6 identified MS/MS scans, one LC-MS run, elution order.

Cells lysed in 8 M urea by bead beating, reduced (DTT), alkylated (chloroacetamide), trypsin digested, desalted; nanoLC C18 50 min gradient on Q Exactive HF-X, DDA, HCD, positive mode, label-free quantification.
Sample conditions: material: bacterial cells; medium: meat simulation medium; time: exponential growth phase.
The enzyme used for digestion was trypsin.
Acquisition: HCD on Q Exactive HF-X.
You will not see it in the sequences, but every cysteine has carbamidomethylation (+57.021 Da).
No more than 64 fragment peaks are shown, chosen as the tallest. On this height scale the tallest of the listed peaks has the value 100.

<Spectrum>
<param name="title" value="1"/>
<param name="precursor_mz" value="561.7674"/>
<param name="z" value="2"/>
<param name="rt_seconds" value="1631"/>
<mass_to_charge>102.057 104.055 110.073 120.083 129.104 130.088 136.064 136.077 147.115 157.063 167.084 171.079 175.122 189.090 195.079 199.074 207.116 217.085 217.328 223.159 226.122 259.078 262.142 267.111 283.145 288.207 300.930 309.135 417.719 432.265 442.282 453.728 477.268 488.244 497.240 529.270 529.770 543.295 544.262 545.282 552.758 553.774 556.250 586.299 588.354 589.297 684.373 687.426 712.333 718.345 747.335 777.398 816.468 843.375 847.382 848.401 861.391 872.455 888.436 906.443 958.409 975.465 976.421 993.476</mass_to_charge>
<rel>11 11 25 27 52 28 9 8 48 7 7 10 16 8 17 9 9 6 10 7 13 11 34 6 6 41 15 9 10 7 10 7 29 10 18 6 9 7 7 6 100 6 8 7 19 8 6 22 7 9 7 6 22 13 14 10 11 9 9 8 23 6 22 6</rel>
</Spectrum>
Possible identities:
1. ESEDRLMDK: 0.99
Precursor error: +16.0 ppm
Organism: Carnobacterium maltaromaticum
Fragment annotation:
* 552.76 = p-H2O++
* 129.10 = y1-H2O+
* 147.12 = y1+
* 262.14 = y2+
* 130.09 = y1-NH3+
* 958.41 = b8-H2O+
* 976.42 = b8+
* 497.24 = y8++
* 843.38 = b7-H2O+
* 104.06 = immonium M
* 861.39 = b7+
* 102.06 = a1+
* 488.24 = y8-H2O++
* 888.44 = y7-H2O+
* 199.07 = b2-H2O+
* 309.14 = b5++
* 906.44 = y7+
* 189.09 = a2+
* 712.33 = b6-H2O+
* 453.73 = y7++
* 217.09 = b2+
* 993.48 = y8+
* 777.40 = y6+
* 975.47 = y8-H2O+

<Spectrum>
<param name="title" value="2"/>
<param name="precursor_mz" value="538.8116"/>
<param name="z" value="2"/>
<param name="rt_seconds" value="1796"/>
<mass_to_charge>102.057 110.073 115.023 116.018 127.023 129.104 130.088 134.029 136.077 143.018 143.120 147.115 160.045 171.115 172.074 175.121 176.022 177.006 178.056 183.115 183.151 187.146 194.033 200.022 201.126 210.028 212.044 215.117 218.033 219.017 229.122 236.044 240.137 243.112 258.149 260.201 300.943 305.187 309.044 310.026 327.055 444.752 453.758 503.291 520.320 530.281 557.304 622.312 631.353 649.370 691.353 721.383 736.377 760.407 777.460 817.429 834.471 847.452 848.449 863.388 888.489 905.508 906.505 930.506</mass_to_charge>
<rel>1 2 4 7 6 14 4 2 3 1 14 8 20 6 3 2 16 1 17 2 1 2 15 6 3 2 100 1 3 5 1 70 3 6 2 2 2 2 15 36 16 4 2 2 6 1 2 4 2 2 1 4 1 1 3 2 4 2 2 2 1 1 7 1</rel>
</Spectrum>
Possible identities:
1. AVEKEPYLK: 0.90
Precursor error: +16.0 ppm
Organism: Carnobacterium maltaromaticum
Fragment annotation:
* 129.10 = y1-H2O+
* 143.12 = a2+
* 147.12 = y1+
* 906.51 = y7+
* 171.12 = b2+
* 520.32 = y4+
* 130.09 = y1-NH3+
* 444.75 = y7-H2O++
* 777.46 = y6+
* 136.08 = immonium Y
* 503.29 = y8++
* 260.20 = y2+
* 631.35 = y5-H2O+
* 453.76 = y7++
* 649.37 = y5+
* 557.30 = b5+
* 888.49 = y7-H2O+
* 930.51 = b8+
* 102.06 = immonium E
Probably mixed in: NGALVSTETGK, 2+, precursor 538.79. Ions: b2+ 172.07, b3+ 243.11, y3+ 305.19, y6+ 622.31, y7+ 721.38, y8+ 834.47, y9+ 905.51

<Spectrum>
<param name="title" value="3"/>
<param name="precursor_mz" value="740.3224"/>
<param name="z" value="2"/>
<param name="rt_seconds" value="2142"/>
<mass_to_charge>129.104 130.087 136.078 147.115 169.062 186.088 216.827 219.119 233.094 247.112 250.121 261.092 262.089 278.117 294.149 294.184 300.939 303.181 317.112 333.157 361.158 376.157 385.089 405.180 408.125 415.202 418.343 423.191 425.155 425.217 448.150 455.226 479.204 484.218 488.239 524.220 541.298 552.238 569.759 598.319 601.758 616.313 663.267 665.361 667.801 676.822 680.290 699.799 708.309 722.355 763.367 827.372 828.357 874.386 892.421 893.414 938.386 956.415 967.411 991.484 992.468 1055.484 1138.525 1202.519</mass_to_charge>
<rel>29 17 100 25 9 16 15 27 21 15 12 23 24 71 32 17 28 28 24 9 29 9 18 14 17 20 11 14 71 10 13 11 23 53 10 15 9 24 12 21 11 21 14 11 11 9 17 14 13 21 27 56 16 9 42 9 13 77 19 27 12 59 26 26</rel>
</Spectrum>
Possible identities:
1. YNM[Oxidation]VEFQEEM[Oxidation]K: 0.99
Precursor error: +16.5 ppm
Fragment annotation:
* 136.08 = immonium Y
* 956.42 = y7+
* 425.16 = b3+
* 278.12 = b2+
* 1055.48 = y8+
* 827.37 = y6+
* 294.15 = y2+
* 129.10 = y1-H2O+
* 361.16 = int NM[Oxidation]V
* 991.48 = y8-CH4SO+
* 219.12 = int M[Oxidation]V-CO
* 763.37 = y6-CH4SO+
* 1138.53 = y9-CH4SO+
* 1202.52 = y9+
* 147.12 = y1+
* 262.09 = int NM[Oxidation]
* 552.24 = y4+
* 261.09 = b2-NH3+
* 408.13 = b3-NH3+
* 130.09 = y1-NH3+
* 680.29 = y5+
* 247.11 = int M[Oxidation]V
* 524.22 = b4+
* 423.19 = y3+
* 663.27 = y5-NH3+
* 405.18 = y3-H2O+
* 938.39 = y7-H2O+
* 250.12 = a2+
* 601.76 = y9++
* 488.24 = y4-CH4SO+
* 376.16 = int M[Oxidation]VE

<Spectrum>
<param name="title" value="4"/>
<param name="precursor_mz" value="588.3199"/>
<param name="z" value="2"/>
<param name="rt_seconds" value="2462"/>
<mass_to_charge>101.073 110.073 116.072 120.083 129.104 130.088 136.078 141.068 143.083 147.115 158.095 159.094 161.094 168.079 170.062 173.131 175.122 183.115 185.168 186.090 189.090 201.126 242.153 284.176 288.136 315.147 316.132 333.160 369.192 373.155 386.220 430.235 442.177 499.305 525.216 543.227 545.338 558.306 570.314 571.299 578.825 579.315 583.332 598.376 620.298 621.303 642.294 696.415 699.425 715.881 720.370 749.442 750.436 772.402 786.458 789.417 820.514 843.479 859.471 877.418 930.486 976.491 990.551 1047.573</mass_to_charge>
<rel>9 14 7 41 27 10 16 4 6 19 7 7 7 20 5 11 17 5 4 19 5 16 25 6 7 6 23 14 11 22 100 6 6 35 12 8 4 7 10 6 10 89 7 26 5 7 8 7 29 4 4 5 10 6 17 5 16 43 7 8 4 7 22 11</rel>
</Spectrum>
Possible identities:
1. QGFGSTVIPNR: 0.99
Precursor error: +13.4 ppm
Fragment annotation:
* 386.22 = y3+
* 579.32 = p-H2O++
* 843.48 = y8+
* 120.08 = immonium F
* 499.31 = y4+
* 699.43 = y6+
* 598.38 = y5+
* 316.13 = b3-NH3+
* 990.55 = y9+
* 373.16 = b4-NH3+
* 168.08 = b2-H2O+
* 186.09 = b2+
* 786.46 = y7+
* 175.12 = y1+
* 201.13 = int TV
* 333.16 = b3+
* 369.19 = y3-NH3+
* 173.13 = int TV-CO
* 1047.57 = y10+
* 101.07 = a1+
* 161.09 = int ST-CO
* 158.10 = a2+
* 772.40 = b8-H2O+
* 315.15 = b3-H2O+
* 189.09 = int ST
* 183.12 = int TV-H2O

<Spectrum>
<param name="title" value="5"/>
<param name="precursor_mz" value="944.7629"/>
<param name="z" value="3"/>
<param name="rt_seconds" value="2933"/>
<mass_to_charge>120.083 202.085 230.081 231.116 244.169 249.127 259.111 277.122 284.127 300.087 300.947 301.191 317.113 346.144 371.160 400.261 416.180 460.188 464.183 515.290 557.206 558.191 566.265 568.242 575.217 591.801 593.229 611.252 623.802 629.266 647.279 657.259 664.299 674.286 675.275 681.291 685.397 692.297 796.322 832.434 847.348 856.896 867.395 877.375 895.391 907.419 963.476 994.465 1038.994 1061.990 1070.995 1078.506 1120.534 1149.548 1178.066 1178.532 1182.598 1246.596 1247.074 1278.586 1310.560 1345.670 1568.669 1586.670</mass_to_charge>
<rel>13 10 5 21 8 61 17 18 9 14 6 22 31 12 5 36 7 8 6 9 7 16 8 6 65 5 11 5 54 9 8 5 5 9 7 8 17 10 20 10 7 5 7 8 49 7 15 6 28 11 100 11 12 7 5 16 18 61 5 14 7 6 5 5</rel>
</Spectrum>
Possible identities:
1. EFSNDVPTETHDDVPADMM[Oxidation]GLDVGPK: 0.95
Precursor error: +14.2 ppm
Organism: Carnobacterium maltaromaticum
Fragment annotation:
* 1071.00 = y20++
* 575.22 = b5-H2O+
* 249.13 = a2+
* 1246.60 = y12+
* 623.80 = y12++
* 400.26 = y4+
* 317.11 = int SND
* 1038.99 = y20-CH4SO++
* 301.19 = y3+
* 277.12 = b2+
* 1182.60 = y12-CH4SO+
* 259.11 = b2-H2O+
* 685.40 = y7+
* 963.48 = y9+
* 1278.59 = y24++
* 120.08 = immonium F
* 1120.53 = y21++
* 346.14 = b3-H2O+
* 1061.99 = y20-H2O++
* 1078.51 = y10+
* 593.23 = b5+
* 832.43 = y8+
* 692.30 = b6+
* 202.09 = int SN
* 674.29 = b6-H2O+
* 284.13 = int PAD
* 515.29 = y5+
* 244.17 = y2+
* 460.19 = b4-H2O+
* 681.29 = int PTETHD
* 566.27 = y11-H2O++
* 907.42 = y17++
* 675.28 = b6-NH3+
* 1149.55 = y11+
* 416.18 = int SNDV
* 1345.67 = y13+
* 464.18 = int FSND
* 1568.67 = b14-H2O+
* 1586.67 = b14+
* 230.08 = int ND
* 664.30 = a6+
* 591.80 = y12-CH4SO++
* 856.90 = y16++

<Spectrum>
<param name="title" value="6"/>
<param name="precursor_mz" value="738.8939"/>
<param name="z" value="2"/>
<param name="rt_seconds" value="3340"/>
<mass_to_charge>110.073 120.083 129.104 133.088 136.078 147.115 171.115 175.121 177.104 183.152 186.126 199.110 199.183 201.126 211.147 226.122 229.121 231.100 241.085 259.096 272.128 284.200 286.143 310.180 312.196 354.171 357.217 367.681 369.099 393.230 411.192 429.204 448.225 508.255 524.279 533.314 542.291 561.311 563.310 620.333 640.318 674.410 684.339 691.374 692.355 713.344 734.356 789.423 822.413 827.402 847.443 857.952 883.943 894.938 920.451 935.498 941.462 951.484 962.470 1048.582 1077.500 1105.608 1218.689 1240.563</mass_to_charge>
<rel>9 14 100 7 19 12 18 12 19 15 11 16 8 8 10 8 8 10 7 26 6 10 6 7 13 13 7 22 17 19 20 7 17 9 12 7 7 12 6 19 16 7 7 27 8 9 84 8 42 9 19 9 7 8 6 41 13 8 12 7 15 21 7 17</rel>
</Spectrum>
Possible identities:
1. EELGLLMAGSSLEK: 0.99
Precursor error: +12.9 ppm
Fragment annotation:
* 129.10 = y1-H2O+
* 822.41 = y8+
* 935.50 = y9+
* 691.37 = y7+
* 259.10 = b2+
* 1105.61 = y11+
* 411.19 = b4-H2O+
* 620.33 = y6+
* 354.17 = b3-H2O+
* 147.12 = y1+
* 524.28 = b5-H2O+
* 231.10 = a2+
* 284.20 = int LGL
* 429.20 = b4+
* 1048.58 = y10+
* 1218.69 = y12+
* 241.09 = b2-H2O+
* 542.29 = b5+
* 563.31 = y5+